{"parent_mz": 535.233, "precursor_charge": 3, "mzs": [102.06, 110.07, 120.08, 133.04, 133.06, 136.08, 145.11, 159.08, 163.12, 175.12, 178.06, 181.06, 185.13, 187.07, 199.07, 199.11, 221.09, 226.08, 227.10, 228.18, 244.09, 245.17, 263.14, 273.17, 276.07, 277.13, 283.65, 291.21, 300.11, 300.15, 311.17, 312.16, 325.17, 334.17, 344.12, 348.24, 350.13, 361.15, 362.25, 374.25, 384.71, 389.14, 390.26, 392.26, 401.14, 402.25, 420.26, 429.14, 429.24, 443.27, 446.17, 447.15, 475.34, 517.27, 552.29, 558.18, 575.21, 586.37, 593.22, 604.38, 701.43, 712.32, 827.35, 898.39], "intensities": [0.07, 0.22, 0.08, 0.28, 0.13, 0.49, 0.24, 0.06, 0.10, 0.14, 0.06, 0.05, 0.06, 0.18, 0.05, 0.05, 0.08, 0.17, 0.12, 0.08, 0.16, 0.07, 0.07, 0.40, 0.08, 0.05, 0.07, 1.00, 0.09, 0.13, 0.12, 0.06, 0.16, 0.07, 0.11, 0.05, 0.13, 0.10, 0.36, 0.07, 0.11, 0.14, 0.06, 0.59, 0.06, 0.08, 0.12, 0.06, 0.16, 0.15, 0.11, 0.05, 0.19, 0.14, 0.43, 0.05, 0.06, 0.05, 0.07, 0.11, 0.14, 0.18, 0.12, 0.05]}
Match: ENYGELADC(cam)C(cam)TK(itraq4)
P(correct): 99%
Modified residues: carbamidomethylation on C9, carbamidomethylation on C10 and an iTRAQ 4-plex tag on K12
Molecular formula: C62[13C]3H102N17[15N]O25S2
Bonds covered: 8 of 11
Neutral mass: 1602.677 Da
Residues whose order the peaks leave open: E1-N2, Y3-E5
Marked peaks: 102.06 = a1+; 133.04 = C(cam) immonium; 136.08 = Y immonium; 145.11 = cleaved tag; 159.08 = int. GE-CO; 185.13 = int. LA; 187.07 = int. GE; 221.09 = int. YG; 226.08 = b2-H2O+; 244.09 = b2+; 276.07 = int. DC(cam); 291.21 = y1+; 300.15 = int. GEL; 350.13 = int. YGE; 374.25 = y2-H2O+; 389.14 = b3-H2O+; 392.26 = y2+; 446.17 = b4-H2O+; 552.29 = y3+; 575.21 = b5-H2O+; 593.22 = b5+; 712.32 = y4+; 827.35 = y5+; 898.39 = y6+

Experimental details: The analysed material came from Mus musculus. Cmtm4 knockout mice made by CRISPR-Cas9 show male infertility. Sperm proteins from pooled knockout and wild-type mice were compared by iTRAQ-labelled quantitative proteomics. The sample: material: sperm; itraq mix: Cmtm4 knockout and wild type. The proteins were cleaved with trypsin. For these measurements the instrument was Q Exactive.